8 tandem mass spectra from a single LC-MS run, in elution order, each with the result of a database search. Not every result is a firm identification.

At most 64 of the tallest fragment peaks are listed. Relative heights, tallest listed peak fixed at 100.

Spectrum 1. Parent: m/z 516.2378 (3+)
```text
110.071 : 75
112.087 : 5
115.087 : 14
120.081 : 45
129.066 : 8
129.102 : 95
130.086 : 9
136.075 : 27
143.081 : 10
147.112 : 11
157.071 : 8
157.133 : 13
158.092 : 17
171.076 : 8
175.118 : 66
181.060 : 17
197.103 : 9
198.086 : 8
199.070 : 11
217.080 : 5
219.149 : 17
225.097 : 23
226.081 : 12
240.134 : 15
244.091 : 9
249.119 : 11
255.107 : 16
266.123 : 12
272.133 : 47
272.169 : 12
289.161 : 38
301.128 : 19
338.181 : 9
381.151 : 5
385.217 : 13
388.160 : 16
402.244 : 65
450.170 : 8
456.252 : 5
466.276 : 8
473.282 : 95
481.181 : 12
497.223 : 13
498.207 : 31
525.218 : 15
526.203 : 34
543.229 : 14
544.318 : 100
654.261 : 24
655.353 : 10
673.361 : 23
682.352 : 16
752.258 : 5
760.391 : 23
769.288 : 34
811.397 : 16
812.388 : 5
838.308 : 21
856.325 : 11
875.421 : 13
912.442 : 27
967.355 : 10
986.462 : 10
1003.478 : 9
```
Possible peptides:
#1 QNYHQDSEAAINR via the M+1 peak (0.90)
Theoretical neutral mass: 1544.6968 Da
Species: Homo sapiens
Measured neutral mass: 1545.692 Da (M+1 peak)
Identified fragments: 110.071 is imm(H) | 112.087 is imm(R-NH3) | 115.087 is int AA-CO | 136.075 is imm(Y) | 143.081 is int AA | 158.092 is y1-NH3 | 175.118 is y1 | 199.070 is int SE-H2O | 217.080 is int SE | 225.097 is b2-H2O | 226.081 is b2-NH3 | 244.091 is int QD | 266.123 is int HQ | 272.133 is y2-NH3 | 289.161 is y2 | 301.128 is int YH | 381.151 is int HQD | 385.217 is y3-NH3 | 388.160 is b3-H2O | 402.244 is y3 | 456.252 is y4-NH3 | 473.282 is y4 | 525.218 is b4-H2O | 526.203 is b4-NH3 | 543.229 is b4 | 544.318 is y5 | 654.261 is b5-NH3 | 655.353 is y6-H2O | 673.361 is y6 | 760.391 is y7 | 769.288 is b6-NH3 | 856.325 is b7-NH3 | 875.421 is y8 | 1003.478 is y9

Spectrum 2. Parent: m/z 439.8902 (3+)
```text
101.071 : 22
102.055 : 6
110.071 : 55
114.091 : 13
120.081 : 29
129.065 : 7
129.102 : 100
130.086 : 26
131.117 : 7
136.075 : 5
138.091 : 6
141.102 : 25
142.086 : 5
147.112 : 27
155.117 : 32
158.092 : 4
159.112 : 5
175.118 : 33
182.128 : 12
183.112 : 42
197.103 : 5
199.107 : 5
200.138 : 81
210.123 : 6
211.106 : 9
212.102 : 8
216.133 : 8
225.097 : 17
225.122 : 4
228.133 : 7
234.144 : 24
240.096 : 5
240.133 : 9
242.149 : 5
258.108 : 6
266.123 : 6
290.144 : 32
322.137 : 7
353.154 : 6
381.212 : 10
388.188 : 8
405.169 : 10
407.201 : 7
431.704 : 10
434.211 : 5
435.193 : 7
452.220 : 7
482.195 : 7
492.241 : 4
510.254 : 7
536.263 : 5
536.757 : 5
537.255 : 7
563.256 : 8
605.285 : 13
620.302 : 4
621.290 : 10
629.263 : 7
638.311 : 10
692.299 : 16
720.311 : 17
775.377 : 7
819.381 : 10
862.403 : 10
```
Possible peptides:
#1 NIQVSHQEFSK via the M+1 peak (0.90)
Theoretical neutral mass: 1315.6521 Da
Species: Homo sapiens
Measured neutral mass: 1316.649 Da (M+1 peak)
Identified fragments: 101.071 is imm(Q) | 102.055 is imm(E) | 110.071 is imm(H) | 120.081 is imm(F) | 129.102 is y1-H2O | 130.086 is y1-NH3 | 147.112 is y1 | 200.138 is a2 | 210.123 is b2-H2O | 211.106 is b2-NH3 | 216.133 is y2-H2O | 228.133 is b2 | 234.144 is y2 | 353.154 is int SHQ | 381.212 is y3 | 388.188 is y6 2+ | 431.704 is y7 2+ | 482.195 is int SHQE | 492.241 is y4-H2O | 510.254 is y4 | 536.263 is y9-H2O 2+ | 536.757 is y9-NH3 2+ | 537.255 is y9-NH3 2+ M+1 | 620.302 is y5-H2O | 621.290 is y5-NH3 | 638.311 is y5 | 775.377 is y6 | 862.403 is y7

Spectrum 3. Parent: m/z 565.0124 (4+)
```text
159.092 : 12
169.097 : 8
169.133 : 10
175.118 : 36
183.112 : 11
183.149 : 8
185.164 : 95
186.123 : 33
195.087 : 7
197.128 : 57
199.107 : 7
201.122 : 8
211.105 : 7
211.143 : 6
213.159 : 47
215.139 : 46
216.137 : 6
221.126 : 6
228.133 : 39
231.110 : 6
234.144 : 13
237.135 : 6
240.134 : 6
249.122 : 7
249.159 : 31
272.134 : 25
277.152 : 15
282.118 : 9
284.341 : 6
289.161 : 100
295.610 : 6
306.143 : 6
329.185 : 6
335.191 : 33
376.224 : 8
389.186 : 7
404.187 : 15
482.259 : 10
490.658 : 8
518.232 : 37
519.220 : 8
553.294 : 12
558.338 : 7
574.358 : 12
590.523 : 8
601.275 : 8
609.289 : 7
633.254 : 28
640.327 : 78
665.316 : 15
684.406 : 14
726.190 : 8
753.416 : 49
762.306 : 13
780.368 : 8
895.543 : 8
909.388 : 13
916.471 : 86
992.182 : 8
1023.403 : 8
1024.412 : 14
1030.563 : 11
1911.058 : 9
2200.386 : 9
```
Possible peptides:
#1 EIIN(deam)VGHSFHVNFEDNDNR (0.60)
#2 EIINVGHSFHVNFEDNDNR via the M+1 peak (0.25)
#3 EIINVGHSFHVN(deam)FEDNDNR (0.05)
Species: Homo sapiens
Measured neutral mass: 2256.020 Da
Identified fragments, assuming the first: 175.118 is y1 | 215.139 is a2 | 272.134 is y2-NH3 | 282.118 is int GHS | 289.161 is y2 | 404.187 is y3 | 518.232 is y4 | 609.289 is b11-NH3 2+ | 633.254 is y5 | 762.306 is y6 | 1023.403 is y8

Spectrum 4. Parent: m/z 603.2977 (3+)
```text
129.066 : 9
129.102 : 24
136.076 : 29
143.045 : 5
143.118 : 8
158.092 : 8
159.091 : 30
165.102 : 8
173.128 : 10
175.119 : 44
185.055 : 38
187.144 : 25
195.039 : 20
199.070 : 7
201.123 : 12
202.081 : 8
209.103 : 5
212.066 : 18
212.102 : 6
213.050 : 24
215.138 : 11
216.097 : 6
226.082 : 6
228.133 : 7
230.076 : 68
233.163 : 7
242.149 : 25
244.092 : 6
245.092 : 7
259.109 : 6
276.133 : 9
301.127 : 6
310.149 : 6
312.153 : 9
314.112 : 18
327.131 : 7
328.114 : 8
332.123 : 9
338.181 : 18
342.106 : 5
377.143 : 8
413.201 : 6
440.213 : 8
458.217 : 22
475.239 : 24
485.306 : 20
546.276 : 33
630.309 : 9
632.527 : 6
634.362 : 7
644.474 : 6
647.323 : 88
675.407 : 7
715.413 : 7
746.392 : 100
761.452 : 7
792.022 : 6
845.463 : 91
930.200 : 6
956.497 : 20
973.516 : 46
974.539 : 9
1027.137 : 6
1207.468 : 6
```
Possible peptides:
#1 DNFQDTLQVVTAHYR via the M+1 peak (0.90)
Theoretical neutral mass: 1805.8697 Da
Species: Homo sapiens
Measured neutral mass: 1806.871 Da (M+1 peak)
Identified fragments: 136.076 is imm(Y) | 158.092 is y1-NH3 | 173.128 is int VT-CO | 175.119 is y1 | 187.144 is int TL-CO | 201.123 is int VT | 202.081 is a2 | 209.103 is int AH | 212.066 is b2-H2O | 213.050 is b2-NH3 | 215.138 is int TL | 216.097 is int QD-CO | 228.133 is int QV | 230.076 is b2 | 242.149 is int LQ | 244.092 is int QD | 276.133 is int FQ | 301.127 is int HY | 310.149 is int TAH | 338.181 is y2 | 377.143 is b3 | 458.217 is y3-NH3 | 475.239 is y3 | 546.276 is y4 | 647.323 is y5 | 746.392 is y6 | 845.463 is y7 | 956.497 is y8-NH3 | 973.516 is y8

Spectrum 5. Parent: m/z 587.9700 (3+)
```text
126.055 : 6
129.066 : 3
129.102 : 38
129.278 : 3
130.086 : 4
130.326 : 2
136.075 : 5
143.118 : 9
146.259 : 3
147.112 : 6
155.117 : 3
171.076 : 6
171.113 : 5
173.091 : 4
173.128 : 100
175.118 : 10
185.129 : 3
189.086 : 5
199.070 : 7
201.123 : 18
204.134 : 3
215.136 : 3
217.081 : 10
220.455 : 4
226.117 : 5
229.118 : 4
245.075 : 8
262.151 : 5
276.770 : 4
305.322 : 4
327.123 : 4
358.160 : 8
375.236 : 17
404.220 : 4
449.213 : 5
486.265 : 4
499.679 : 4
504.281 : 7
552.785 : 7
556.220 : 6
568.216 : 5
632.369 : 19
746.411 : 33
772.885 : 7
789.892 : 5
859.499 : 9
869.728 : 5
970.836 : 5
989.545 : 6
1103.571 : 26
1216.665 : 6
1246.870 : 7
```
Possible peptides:
#1 SLQSELDEINKELSR via the M+1 peak (0.90)
Theoretical neutral mass: 1759.8952 Da
Species: Homo sapiens
Measured neutral mass: 1760.888 Da (M+1 peak)
Identified fragments: 173.128 is a2 | 175.118 is y1 | 189.086 is int SE-CO | 199.070 is int SE-H2O | 201.123 is b2 | 217.081 is int SE | 229.118 is int LD | 245.075 is int DE | 262.151 is y2 | 358.160 is int ELD | 375.236 is y3 | 486.265 is y4-H2O | 504.281 is y4 | 632.369 is y5 | 746.411 is y6 | 859.499 is y7 | 1103.571 is y9 | 1216.665 is y10

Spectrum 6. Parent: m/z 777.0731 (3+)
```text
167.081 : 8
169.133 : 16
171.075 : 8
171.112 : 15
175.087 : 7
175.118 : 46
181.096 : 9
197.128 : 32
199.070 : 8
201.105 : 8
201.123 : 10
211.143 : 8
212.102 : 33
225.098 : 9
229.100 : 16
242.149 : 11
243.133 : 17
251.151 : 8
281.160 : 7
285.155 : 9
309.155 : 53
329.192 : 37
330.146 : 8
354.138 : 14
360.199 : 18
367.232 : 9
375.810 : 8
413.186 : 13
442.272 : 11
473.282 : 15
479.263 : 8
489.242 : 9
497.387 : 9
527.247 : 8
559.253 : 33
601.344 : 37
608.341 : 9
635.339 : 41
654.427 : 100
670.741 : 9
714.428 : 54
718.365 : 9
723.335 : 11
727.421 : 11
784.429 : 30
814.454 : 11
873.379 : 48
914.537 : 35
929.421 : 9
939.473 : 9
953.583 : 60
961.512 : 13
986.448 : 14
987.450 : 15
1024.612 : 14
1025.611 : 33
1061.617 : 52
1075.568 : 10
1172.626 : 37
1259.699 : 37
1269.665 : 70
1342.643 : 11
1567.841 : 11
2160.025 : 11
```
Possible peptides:
#1 TTPMTTQPPNPTFSLLQIGQR via the M+1 peak (0.90)
Theoretical neutral mass: 2327.1944 Da
Species: Homo sapiens
Measured neutral mass: 2328.197 Da (M+1 peak)
Identified fragments: 175.118 is y1 | 309.155 is int PPN | 330.146 is int TPM | 360.199 is y3 | 413.186 is b4-H2O | 473.282 is y4 | 559.253 is int PMTTQ | 601.344 is y5 | 714.428 is y6 | 784.429 is y14 2+ | 914.537 is y8 | 1061.617 is y9 | 1259.699 is y11 | 1567.841 is y14

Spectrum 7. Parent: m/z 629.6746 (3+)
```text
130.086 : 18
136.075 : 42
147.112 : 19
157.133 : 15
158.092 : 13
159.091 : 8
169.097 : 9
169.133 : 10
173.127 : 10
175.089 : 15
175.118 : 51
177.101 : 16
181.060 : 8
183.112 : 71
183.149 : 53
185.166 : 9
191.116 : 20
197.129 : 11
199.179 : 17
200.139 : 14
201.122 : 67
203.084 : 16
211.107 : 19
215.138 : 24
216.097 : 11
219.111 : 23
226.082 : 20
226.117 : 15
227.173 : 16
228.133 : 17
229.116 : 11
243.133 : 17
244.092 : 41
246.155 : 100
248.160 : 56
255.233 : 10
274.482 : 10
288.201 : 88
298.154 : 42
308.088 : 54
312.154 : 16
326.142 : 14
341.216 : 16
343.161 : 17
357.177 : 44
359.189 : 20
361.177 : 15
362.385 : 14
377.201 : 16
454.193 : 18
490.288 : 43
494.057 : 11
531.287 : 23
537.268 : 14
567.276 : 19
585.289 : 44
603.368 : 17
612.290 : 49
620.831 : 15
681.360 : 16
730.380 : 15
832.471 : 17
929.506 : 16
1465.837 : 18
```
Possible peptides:
#1 EVENLILENTQLLETK via the M+1 peak (0.90)
Theoretical neutral mass: 1885.0044 Da
Species: Homo sapiens
Measured neutral mass: 1886.002 Da (M+1 peak)
Identified fragments: 130.086 is y1-NH3 | 147.112 is y1 | 201.122 is a2 | 211.107 is b2-H2O | 229.116 is b2 | 248.160 is y2 | 341.216 is int NLI | 343.161 is int VEN | 357.177 is int ENL | 359.189 is y3-H2O | 377.201 is y3 | 454.193 is b4-H2O | 490.288 is y4 | 567.276 is b5-H2O | 585.289 is b5 | 603.368 is y5 | 832.471 is y7 | 929.506 is y8-NH3

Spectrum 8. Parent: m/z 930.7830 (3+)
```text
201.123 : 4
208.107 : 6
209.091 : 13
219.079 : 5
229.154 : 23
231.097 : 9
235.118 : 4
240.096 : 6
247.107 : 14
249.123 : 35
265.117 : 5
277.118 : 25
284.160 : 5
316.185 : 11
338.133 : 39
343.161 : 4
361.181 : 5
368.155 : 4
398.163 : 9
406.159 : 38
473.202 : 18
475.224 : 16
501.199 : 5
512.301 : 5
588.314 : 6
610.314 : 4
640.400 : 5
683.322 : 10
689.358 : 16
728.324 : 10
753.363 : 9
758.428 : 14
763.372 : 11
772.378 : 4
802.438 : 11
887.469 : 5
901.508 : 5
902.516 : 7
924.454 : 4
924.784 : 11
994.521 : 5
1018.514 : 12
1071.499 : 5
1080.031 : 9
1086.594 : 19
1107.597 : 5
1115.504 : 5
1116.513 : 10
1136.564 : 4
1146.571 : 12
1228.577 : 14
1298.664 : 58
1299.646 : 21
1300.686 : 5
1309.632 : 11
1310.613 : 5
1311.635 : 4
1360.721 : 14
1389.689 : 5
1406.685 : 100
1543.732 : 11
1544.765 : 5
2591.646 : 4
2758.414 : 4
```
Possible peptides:
#1 QPEYLDATGGTLHPYQMEGLNWLR via the M+1 peak (0.90)
Theoretical neutral mass: 2788.3279 Da
Species: Homo sapiens
Measured neutral mass: 2789.327 Da (M+1 peak)
Identified fragments: 208.107 is b2-H2O | 209.091 is b2-NH3 | 235.118 is int HP | 338.133 is b3-NH3 | 501.199 is b4-NH3 | 683.322 is b13-H2O 2+ | 728.324 is b6-H2O | 758.428 is y6 | 763.372 is y12-H2O 2+ | 772.378 is y12 2+ | 887.469 is y7 | 924.454 is p-H2O 3+ | 924.784 is p-NH3 3+ | 1018.514 is y8 | 1071.499 is y19-NH3 2+ | 1080.031 is y19 2+ | 1115.504 is b11-H2O | 1116.513 is b11-H2O M+1 | 1136.564 is y20 2+ | 1146.571 is y9 | 1228.577 is b12-H2O | 1309.632 is y10 | 1406.685 is y11 | 1543.732 is y12

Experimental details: The sample is from Homo sapiens. Recorded for this sample: material: colon mucosa biopsy; clinical group: rheumatoid arthritis, gastrointestinal healthy; method: label-free LC-MS/MS, Q Exactive Plus, positive DDA. Protein digestion was performed with trypsin. The data were collected using HCD fragmentation.